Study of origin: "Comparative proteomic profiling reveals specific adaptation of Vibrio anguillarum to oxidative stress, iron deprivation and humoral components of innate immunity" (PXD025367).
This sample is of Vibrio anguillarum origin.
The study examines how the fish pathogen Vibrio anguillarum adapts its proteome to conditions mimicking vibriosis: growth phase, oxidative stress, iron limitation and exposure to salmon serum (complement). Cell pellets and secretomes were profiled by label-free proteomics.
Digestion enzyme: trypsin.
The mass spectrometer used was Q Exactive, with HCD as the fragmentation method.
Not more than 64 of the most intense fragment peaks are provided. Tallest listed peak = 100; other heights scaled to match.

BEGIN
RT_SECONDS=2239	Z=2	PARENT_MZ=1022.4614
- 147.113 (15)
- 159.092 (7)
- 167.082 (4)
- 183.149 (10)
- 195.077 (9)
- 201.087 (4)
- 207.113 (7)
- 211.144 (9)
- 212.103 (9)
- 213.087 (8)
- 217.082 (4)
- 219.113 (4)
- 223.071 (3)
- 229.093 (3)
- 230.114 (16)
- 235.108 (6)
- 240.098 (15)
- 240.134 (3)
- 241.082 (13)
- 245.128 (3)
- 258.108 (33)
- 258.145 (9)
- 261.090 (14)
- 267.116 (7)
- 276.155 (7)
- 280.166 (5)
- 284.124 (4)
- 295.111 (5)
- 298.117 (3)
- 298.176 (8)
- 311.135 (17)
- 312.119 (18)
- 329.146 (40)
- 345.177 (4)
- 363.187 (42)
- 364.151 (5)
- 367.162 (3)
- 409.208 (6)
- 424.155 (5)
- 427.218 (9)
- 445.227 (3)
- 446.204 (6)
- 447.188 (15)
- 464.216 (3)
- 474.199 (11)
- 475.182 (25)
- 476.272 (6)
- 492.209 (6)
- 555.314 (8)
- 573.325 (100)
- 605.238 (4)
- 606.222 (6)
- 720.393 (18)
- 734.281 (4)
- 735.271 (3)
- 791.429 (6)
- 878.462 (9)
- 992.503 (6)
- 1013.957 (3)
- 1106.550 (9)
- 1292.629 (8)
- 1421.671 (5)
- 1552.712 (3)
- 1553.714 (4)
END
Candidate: QEAYMEWNNSAFPLSEK
Confidence: 0.99
Not ruled out: none in contention
Chemical formula: C91H130N22O30S
Precursor error: +1.9 ppm
Cleavages seen: 15 of 16
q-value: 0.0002
Measured neutral mass: 2042.908 Da
Stretches of unproven order: Q1-E2
Ion assignments: 147.11 (y1), 159.09 (W immonium), 183.15 (int PL-CO), 201.09 (int EA), 207.11 (int AY-CO), 211.14 (int PL), 217.08 (int SE), 219.11 (int AF), 229.09 (int NN), 230.11 (a2), 235.11 (int AY), 240.10 (b2-H2O), 241.08 (b2-NH3), 245.13 (int FP), 258.11 (b2), 258.15 (y2-H2O), 261.09 (int ME), 267.12 (int YM-CO), 276.16 (y2), 280.17 (int PLS-H2O), 295.11 (int YM), 298.18 (int PLS), 311.14 (b3-H2O), 312.12 (b3-NH3), 329.15 (b3), 345.18 (y3-H2O), 363.19 (y3), 364.15 (int EAY), 424.16 (int YME), 427.22 (int PLSE), 464.22 (a4), 474.20 (b4-H2O), 475.18 (b4-NH3), 476.27 (y4), 492.21 (b4), 555.31 (y5-H2O), 573.33 (y5), 605.24 (b5-H2O), 606.22 (b5-NH3), 720.39 (y6), 734.28 (b6-H2O), 735.27 (b6-NH3), 791.43 (y7), 878.46 (y8), 992.50 (y9), 1106.55 (y10), 1292.63 (y11), 1421.67 (y12), 1552.71 (y13), 1553.71 (y13 13C)